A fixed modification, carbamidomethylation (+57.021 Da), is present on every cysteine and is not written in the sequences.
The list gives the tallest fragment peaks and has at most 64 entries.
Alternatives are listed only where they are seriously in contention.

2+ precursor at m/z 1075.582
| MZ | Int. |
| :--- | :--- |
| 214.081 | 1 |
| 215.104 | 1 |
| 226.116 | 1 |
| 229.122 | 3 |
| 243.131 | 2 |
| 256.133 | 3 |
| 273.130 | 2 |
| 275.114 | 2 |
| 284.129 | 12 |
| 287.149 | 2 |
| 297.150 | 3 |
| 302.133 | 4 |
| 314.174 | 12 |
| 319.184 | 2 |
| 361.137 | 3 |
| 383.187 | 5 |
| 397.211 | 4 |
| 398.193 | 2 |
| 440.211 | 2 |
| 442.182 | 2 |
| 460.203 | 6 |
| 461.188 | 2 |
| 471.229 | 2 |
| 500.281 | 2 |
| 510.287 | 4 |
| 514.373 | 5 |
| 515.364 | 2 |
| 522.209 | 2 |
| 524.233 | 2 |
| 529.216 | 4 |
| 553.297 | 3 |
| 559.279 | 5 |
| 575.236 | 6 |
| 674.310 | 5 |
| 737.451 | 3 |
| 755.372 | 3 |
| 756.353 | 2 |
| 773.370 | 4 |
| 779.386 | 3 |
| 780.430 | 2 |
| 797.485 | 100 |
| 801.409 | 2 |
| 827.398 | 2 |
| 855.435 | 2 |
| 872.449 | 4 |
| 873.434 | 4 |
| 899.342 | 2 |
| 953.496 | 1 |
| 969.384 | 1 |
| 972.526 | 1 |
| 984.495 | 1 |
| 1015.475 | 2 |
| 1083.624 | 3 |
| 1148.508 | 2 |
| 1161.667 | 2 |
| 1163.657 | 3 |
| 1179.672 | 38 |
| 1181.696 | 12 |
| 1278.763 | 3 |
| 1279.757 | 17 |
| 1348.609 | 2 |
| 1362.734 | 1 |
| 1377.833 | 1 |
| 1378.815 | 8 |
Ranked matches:
  VVDVSSGEVVPLGDPGELLIR, probability 90%
Monoisotopic mass: 2149.1630 Da; Matched intensity: 58%; Cleavages seen: 7 of 20; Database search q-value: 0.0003; Observed mass: 2149.149 Da; Order not fixed by the main ion series: V1-D3, V4-S5, S6-E8, P11-D14, P15-E17, L18-R21
Peaks accounted for: [(215.104, "internal VD"), (229.122, "internal EV"), (284.129, "internal PGE"), (314.174, "b3"), (361.137, "internal SSGE"), (397.211, "internal PGEL"), (500.281, "b5"), (514.373, "y4"), (755.372, "b8-H2O"), (773.370, "b8"), (797.485, "y7"), (872.449, "b9"), (953.496, "b10-H2O"), (1161.667, "y11-H2O"), (1163.657, "b12-H2O"), (1179.672, "y11"), (1278.763, "y12"), (1377.833, "y13")]

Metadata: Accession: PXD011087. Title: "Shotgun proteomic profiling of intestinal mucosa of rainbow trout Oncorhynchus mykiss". Origin (species): Oncorhynchus mykiss. Recorded for this sample: material: posterior intestinal mucosa; treatment: Yersinia ruckeri biotype 2 (A7959-11) bath exposure; time: 3 days post exposure; extract: FASP tryptic digest. Proteolysis was carried out with trypsin. MS/MS acquired on TripleTOF 5600.